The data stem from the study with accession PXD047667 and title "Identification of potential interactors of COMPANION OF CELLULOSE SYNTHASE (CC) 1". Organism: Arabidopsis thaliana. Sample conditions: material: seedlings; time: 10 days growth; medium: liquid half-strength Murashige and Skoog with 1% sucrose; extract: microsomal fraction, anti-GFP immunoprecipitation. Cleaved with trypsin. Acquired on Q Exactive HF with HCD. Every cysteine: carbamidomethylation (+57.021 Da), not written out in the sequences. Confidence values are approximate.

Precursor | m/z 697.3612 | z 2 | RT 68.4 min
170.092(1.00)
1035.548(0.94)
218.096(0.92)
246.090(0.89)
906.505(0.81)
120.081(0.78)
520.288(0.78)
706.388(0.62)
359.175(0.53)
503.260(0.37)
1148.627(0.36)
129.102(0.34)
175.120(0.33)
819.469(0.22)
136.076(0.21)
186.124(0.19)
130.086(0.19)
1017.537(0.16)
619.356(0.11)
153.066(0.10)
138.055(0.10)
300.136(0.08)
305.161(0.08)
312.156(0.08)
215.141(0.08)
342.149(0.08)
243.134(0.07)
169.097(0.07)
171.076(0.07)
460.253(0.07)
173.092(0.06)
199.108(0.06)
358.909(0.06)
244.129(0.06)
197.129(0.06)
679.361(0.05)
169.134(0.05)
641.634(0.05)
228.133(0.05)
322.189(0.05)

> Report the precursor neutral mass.
In daltons, 1392.708, from (m/z − 1.00728) × 2.

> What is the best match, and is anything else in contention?
#1 NMIESLSVPTFR 99%

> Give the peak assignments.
{"120.08": "imm F", "169.13": "internal VP-CO", "175.12": "y1", "197.13": "internal VP", "199.11": "internal PT", "215.14": "internal IE-CO", "218.10": "a2", "243.13": "internal IE", "246.09": "b2", "305.16": "y2-NH3", "322.19": "y2", "342.15": "b3-NH3", "359.18": "b3", "503.26": "y4-NH3", "520.29": "y4", "619.36": "y5", "706.39": "y6", "819.47": "y7", "906.51": "y8", "1017.54": "y9-H2O", "1035.55": "y9", "1148.63": "y10"}

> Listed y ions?
y1, y2, y4, y5, y6, y7, y8, y9 and y10.

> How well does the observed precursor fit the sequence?
Since the calculated m/z is 697.3608, the error works out to +0.5 ppm.

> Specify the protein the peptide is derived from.
Dihydrolipoyllysine-residue acetyltransferase component 4 of pyruvate dehydrogenase complex, chloroplastic (LTA2, Q9SQI8), residues 274 to 285 (not unique: other genes encoding it, 2).